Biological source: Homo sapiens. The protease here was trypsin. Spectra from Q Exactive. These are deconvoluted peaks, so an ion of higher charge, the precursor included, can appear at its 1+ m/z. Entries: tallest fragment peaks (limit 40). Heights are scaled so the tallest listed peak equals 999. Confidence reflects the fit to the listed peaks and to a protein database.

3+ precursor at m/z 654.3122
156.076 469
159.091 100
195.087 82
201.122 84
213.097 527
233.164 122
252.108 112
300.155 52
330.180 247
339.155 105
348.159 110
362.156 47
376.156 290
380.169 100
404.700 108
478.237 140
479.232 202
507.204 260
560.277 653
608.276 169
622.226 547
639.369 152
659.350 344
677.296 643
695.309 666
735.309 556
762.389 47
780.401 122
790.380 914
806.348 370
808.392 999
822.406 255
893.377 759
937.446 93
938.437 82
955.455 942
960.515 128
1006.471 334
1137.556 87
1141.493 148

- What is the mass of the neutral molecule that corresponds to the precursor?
  (m/z − 1.00728) × 3 = 1959.915 Da.

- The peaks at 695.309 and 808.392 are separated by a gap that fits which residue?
  A difference of 113.083 is observed; it matches leucine or isoleucine (L/I), residue mass 113.084.

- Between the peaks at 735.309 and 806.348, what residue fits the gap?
  Difference 71.039, in line with alanine (A) (residue mass 71.037).

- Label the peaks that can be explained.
  156.08: y1+ | 195.09: y2-H2O+ | 201.12: internal SI | 213.10: y2+ | 252.11: b2+ | 300.16: internal AID | 339.16: b6-H2O++ | 348.16: b6++ | 362.16: b3-H2O+ | 376.16: y3+ | 380.17: b3+ | 404.70: b7++ | 478.24: b8++ | 479.23: b4+ | 507.20: y4+ | 608.28: b5+ | 622.23: y5+ | 677.30: b6-H2O+ | 695.31: b6+ | 735.31: y6+ | 780.40: a7+ | 790.38: b7-H2O+ | 806.35: y7+ | 808.39: b7+ | 893.38: y8+ | 937.45: b8-H2O+ | 938.44: b8-NH3+ | 955.46: b8+ | 1006.47: y9+ | 1137.56: b10-H2O+

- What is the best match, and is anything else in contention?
  HNQVESIFLSAIDMYGH - near certain

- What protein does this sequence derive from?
  Acetyl-CoA carboxylase 1 (ACACA, Q13085), residues 1097 to 1113; number of other genes with the same peptide: 1.

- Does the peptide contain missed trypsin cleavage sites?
  Zero.